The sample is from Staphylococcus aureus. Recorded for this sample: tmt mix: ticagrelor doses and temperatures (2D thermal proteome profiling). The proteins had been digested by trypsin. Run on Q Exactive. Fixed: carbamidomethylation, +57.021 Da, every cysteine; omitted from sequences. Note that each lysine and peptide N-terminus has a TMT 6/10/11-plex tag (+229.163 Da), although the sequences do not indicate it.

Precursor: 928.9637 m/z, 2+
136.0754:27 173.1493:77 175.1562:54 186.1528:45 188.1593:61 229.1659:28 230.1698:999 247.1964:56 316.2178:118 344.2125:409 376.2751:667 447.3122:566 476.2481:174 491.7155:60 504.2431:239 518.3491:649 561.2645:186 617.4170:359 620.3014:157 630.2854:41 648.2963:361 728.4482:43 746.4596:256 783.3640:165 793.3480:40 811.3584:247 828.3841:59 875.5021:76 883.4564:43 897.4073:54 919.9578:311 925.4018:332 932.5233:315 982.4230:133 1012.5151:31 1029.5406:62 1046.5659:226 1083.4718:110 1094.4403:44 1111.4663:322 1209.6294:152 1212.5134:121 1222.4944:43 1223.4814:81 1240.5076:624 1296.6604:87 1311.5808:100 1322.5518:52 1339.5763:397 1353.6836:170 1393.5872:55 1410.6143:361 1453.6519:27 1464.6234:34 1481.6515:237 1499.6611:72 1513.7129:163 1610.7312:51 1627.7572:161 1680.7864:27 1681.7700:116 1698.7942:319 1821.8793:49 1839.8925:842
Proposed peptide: NCGSYNGEEVAAK
Assignment confidence: 0.99
Precursor mass error: -0.6 ppm; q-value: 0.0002; Protein match: Large ribosomal subunit protein bL32 (rpmF, P66209); Location: 45-57; Observed mass: 1855.913 Da; Stretches of unproven order: none
Annotated peaks:
230.1698,tag ion
376.2751,y1
518.3491,y3
1240.5076,b9
447.3122,y2
344.2125,b1
1339.5763,b10
648.2963,b4
1410.6143,b11
617.4170,y4
925.4018,b6
1111.4663,b8
932.5233,y7
919.9578,prec-H2O++
746.4596,y5
811.3584,b5
504.2431,b2
1481.6515,b12
1046.5659,y8
561.2645,b3
476.2481,a2
1353.6836,y11
783.3640,a5
1513.7129,y12
620.3014,a4
1209.6294,y9
982.4230,b7
1212.5134,a9
316.2178,a1
1083.4718,a8
1311.5808,a10
1296.6604,y10
1223.4814,b9-NH3
875.5021,y6
1029.5406,y8-NH3
1393.5872,b11-NH3
897.4073,a6
1322.5518,b10-NH3
1094.4403,b8-NH3
728.4482,y5-H2O
1222.4944,b9-H2O
630.2854,b4-H2O
793.3480,b5-H2O
1464.6234,b12-NH3
136.0754,Y immonium
1453.6519,a12